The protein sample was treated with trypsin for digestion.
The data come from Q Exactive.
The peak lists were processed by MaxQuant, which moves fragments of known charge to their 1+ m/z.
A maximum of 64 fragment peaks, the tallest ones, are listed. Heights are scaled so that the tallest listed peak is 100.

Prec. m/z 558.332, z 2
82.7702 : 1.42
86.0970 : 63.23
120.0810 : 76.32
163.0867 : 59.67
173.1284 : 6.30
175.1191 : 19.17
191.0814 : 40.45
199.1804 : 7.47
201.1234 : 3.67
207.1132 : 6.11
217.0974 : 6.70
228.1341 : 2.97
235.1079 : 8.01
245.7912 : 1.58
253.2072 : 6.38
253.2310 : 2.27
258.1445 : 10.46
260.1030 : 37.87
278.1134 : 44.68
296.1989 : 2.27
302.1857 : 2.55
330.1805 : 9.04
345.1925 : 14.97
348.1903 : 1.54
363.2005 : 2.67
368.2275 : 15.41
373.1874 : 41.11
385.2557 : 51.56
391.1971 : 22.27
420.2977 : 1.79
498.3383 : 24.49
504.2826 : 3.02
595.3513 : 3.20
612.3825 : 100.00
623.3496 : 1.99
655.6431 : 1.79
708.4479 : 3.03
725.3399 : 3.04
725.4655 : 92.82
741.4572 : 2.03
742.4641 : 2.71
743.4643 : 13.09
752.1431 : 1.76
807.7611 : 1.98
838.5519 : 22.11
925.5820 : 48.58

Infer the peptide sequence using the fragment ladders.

Charge 2+ and m/z 558.332 put the neutral mass of the precursor at 1114.649 Da.

y series, C-terminal end first, starting from the mass of water plus a proton (19.018):
y1 175.1191: +156.1013 = R
y3 385.2557: +210.1366 = a gap that fits L/I + P (order open)
y4 498.3383: +113.0826 = L/I
y5 612.3825: +114.0442 = N
y6 725.4655: +113.0830 = L/I
y7 838.5519: +113.0864 = L/I
y8 925.5820: +87.0301 = S
How far from the last y ion to MH+? 190.07 = F with the terminal +43.01

b-ion series, N-terminus onward, starting at 1.007 (a proton):
b1 191.0814: +190.0741 = F with the terminal +43.01
b2 278.1134: +87.0320 = S
b3 391.1971: +113.0837 = L/I
b4 504.2826: +113.0855 = L/I

Partial sequence: [+43.0058]-FSLLNL<gap 210.1366>R. Each L may be isoleucine.

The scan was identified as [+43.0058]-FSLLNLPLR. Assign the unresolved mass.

Gap 210.1366 -> PL (210.137)
The whole peptide comes to 1114.650 Da, against 1114.649 measured.

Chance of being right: 90%
Labelled peaks: immonium L/I at 86.0970, immonium F at 120.0810, a1 at 163.0867, int(SL-CO) at 173.1284, y1 at 175.1191, b1 at 191.0814, int(SL) at 201.1234, int(LN) at 228.1341, b2-H2O at 260.1030, b2 at 278.1134, a3 at 363.2005, y3-NH3 at 368.2275, b3-H2O at 373.1874, y3 at 385.2557, b3 at 391.1971, y4 at 498.3383, b4 at 504.2826, y5-NH3 at 595.3513, y5 at 612.3825, y6 at 725.4655, y7 at 838.5519, y8 at 925.5820